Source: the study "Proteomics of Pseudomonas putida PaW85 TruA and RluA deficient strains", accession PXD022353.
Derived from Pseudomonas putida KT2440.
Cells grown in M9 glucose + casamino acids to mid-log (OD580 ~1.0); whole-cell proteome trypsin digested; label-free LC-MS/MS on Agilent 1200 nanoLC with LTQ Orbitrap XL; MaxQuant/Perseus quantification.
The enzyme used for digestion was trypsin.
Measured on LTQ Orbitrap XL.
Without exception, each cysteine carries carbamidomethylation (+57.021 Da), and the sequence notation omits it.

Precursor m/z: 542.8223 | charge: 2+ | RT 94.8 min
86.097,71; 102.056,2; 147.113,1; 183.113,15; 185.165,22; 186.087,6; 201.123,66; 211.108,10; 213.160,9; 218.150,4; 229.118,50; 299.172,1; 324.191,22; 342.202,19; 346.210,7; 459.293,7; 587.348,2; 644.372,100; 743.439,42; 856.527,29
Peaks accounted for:
- 147.113: y1
- 218.150: y2
- 346.210: y3
- 459.293: y4
- 587.348: y5
- 644.372: y6
- 743.439: y7
- 856.527: y8
- 229.118: b2
- 342.202: b3
- 211.108: b2-H2O
- 324.191: b3-H2O
- 102.056: a1
- 201.123: a2
- 185.165: VL-CO internal
- 186.087: GQ internal
- 213.160: VL internal
- 299.172: GQL internal
- 86.097: L/I immonium
Candidate: EVLVGQLQAK (very strong, 99%)
Modified residues: none
Molecular formula: C48H85N13O15
Calculated monoisotopic mass: 1083.6288 Da
Error: +1.1 ppm
Intensity explained: 97%
Backbone bonds with an ion: 8 of 9
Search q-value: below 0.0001
Source protein: Histidinol-phosphate aminotransferase (hisC, Q88P86)
Organism: Pseudomonas putida
Measured neutral mass: 1083.630 Da